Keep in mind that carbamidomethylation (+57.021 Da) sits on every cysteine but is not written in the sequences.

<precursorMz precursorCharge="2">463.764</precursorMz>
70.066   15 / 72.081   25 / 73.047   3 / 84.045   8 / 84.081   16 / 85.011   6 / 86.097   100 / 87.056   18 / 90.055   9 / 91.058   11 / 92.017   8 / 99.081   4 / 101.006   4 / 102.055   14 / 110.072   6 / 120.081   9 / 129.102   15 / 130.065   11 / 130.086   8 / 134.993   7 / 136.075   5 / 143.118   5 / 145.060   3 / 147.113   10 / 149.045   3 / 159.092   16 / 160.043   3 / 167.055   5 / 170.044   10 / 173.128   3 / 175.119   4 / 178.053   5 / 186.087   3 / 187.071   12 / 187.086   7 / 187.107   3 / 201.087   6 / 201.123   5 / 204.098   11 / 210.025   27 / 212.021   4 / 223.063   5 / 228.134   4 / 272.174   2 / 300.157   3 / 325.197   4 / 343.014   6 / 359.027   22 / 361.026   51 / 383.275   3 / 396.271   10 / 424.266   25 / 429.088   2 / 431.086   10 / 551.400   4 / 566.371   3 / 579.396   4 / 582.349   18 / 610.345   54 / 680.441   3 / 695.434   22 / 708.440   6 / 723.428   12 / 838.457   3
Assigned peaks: y1 +A 90.055, y2 +N 204.098, b3 +RPA 325.197, b4 +V 424.266, b5 +W 610.345, b6 +L 723.428, y2-H2O 186.087, y2-NH3 187.071, y3-NH3 300.157, a4 396.271, a5 582.349, a6 695.434, Imm-P 70.066, Imm-V 72.081, Imm-L/I 86.097, Imm-N 87.056, Imm-W 159.092
Best hit: RPAVWLNA
Chance of being right: 0.95
Modified residues: none | Chemical formula: C43H67N13O10 | Calculated mass: 925.5134 Da | Bonds covered: 5 of 7 | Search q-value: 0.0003 | Protein match: Carboxypeptidase A4 (CPA4, Q9UI42) | Protein's organism: Homo sapiens | Measured neutral mass: 925.513 Da | Termini: one end was not made by the enzyme | Stretches of unproven order: R1-A3

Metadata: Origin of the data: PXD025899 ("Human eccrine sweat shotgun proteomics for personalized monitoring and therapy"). The sample derives from Homo sapiens. Conditions of this sample: material: eccrine sweat; clinical group: healthy. Proteolysis was carried out with trypsin. The instrument used was Q Exactive Plus. The peak lists were processed by MaxQuant, which moves fragments of known charge to their 1+ m/z.